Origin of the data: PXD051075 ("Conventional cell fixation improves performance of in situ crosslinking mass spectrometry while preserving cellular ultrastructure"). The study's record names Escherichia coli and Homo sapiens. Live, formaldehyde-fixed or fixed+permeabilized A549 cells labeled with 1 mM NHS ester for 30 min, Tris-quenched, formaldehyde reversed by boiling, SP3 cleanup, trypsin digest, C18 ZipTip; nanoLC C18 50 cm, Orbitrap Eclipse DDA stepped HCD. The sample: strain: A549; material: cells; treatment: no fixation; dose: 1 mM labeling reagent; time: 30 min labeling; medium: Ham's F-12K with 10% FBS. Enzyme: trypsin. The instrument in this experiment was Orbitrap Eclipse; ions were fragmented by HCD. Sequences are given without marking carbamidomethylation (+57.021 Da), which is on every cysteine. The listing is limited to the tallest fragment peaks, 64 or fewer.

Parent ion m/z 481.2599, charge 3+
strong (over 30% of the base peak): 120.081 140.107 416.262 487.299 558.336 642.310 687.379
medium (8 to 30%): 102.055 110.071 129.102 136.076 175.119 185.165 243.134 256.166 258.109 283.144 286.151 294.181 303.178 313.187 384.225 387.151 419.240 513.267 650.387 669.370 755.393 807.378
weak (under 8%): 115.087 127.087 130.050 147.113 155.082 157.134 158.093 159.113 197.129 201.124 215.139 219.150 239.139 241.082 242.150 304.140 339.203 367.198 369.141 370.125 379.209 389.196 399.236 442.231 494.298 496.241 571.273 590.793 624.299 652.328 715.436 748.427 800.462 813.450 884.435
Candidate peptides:
#1 AK[Propionyl]QEELEAALQR | 80%
Marked peaks:
imm E 102.055
y1-17 158.093
y1 175.119
internal-EL-28 215.139
b2-17 239.139
internal-LQ 242.150
internal-EL 243.134
b2 256.166
internal-QE 258.109
y2-17 286.151
y2 303.178
internal-K[Propionyl]Q 313.187
b3-17 367.198
internal-QEE-18 369.141
b3 384.225
internal-QEE 387.151
y3-17 399.236
y3 416.262
internal-K[Propionyl]QE 442.231
y4 487.299
b4-17 496.241
b4 513.267
y5 558.336
internal-K[Propionyl]QEE 571.273
b5-18 624.299
b5 642.310
y6-18 669.370
y6 687.379
b6 755.393
y7 800.462
b7 884.435